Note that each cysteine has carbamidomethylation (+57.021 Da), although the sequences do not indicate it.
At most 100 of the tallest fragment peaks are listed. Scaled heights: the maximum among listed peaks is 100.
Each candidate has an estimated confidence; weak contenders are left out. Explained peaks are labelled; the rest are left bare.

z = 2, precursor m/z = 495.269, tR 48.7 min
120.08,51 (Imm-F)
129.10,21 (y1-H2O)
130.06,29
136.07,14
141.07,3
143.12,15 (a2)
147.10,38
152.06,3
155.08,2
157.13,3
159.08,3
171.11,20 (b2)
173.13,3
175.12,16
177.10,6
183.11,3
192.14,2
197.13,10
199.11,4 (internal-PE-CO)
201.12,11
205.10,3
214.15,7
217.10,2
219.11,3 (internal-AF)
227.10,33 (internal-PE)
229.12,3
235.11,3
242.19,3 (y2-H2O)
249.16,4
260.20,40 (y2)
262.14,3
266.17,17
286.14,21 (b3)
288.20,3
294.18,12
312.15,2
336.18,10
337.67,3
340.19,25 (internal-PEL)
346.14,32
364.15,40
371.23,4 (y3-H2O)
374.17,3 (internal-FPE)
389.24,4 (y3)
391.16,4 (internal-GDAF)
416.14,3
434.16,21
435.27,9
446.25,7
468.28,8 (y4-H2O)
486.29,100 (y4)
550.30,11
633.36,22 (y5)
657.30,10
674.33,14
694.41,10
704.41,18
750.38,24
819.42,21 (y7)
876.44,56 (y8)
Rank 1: LGDAFPELK (confidence 99%)
Mods: none
Calculated mass: 988.5229 Da
Share of listed intensity explained: 52%
Cleavages seen: 7 of 8
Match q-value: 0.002
Protein: Alanine--tRNA ligase, cytoplasmic (AARS1, P49588)
Organism: Homo sapiens
Termini: one end was not made by the enzyme
Order taken from the database: L8-K9

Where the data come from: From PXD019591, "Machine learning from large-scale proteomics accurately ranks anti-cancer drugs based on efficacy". Sampled organism(s): Homo sapiens. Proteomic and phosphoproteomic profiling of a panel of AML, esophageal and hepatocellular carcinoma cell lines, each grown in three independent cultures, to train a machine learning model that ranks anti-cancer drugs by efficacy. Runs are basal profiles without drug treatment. Conditions of this sample: material: cancer cell line. The protease here was trypsin. Instrument for these spectra: Q Exactive Plus.